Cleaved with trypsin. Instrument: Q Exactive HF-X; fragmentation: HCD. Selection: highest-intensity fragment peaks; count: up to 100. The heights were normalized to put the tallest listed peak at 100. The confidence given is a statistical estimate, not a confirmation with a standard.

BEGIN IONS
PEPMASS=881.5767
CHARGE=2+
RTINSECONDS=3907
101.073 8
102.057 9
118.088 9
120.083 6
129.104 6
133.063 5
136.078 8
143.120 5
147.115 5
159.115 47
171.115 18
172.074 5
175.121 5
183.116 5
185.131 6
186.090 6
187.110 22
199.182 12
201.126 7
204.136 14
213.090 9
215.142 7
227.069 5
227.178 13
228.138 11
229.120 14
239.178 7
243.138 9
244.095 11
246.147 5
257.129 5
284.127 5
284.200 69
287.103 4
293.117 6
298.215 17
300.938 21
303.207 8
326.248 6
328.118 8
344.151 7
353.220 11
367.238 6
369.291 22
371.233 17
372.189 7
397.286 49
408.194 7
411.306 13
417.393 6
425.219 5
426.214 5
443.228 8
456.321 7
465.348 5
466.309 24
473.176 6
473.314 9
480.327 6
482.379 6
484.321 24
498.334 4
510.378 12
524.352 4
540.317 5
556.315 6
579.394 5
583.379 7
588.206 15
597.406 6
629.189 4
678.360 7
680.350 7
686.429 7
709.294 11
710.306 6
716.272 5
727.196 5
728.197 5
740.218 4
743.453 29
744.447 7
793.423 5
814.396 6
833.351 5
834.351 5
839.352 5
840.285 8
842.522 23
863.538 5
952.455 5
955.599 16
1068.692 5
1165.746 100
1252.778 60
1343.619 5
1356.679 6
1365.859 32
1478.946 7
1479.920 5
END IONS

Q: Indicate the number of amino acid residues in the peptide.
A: Peptide length = 19 residues.

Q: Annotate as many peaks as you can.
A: [(147.12, "y1"), (204.14, "y2"), (303.21, "y3"), (473.31, "y5"), (686.43, "y8"), (743.45, "y9"), (842.52, "y10"), (955.60, "y11"), (1068.69, "y12"), (1165.75, "y13"), (583.38, "y13^2"), (1252.78, "y14"), (1365.86, "y15"), (1478.95, "y16"), (171.12, "b2"), (284.20, "b3"), (397.29, "b4"), (597.41, "b6"), (129.10, "y1-18"), (187.11, "y2-17"), (579.39, "b6-18"), (143.12, "a2"), (369.29, "a4"), (172.07, "internal-GGG"), (183.12, "internal-LS-18"), (185.13, "internal-AI"), (199.18, "internal-II-28"), (201.13, "internal-LS"), (227.18, "internal-II"), (298.22, "internal-AII"), (326.25, "internal-IIV"), (480.33, "internal-PIIVG")]

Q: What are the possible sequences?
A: VAIILSPIIVGGGVGLVGK, probability 0.99

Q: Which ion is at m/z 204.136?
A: That's y2 at m/z 204.136, in other words the last 2 residues (GK), charge 1+.

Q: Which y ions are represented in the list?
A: y1, y2, y3, y5, y8, y9, y10, y11, y12, y13, y14, y15 and y16.

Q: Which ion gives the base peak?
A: m/z 1165.746 = y13; the last 13 residues (PIIVGGGVGLVGK), charge 1+.